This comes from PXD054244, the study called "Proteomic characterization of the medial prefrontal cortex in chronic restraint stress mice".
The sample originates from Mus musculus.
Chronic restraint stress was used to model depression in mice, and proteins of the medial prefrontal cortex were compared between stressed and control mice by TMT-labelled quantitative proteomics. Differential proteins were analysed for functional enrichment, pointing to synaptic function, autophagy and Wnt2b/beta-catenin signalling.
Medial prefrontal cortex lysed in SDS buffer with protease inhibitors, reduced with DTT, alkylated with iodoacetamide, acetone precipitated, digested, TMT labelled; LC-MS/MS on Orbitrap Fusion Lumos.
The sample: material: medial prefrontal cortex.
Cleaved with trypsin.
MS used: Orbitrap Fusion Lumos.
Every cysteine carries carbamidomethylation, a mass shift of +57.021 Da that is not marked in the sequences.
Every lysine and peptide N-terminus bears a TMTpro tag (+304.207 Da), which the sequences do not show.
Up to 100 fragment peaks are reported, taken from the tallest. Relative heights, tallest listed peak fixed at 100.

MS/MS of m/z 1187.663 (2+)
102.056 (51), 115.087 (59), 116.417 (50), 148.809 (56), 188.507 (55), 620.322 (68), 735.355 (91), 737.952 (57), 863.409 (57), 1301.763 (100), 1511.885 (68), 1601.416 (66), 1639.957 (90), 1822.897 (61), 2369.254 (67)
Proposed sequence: AEDDQPLPGVLLSLSGGVFR
Match confidence: 60%
Alternatives: something else 40%
Peaks accounted for:
102.06  immonium E
620.32  b3
735.36  b4
863.41  b5
1301.76  y13
1511.89  y15
1639.96  y16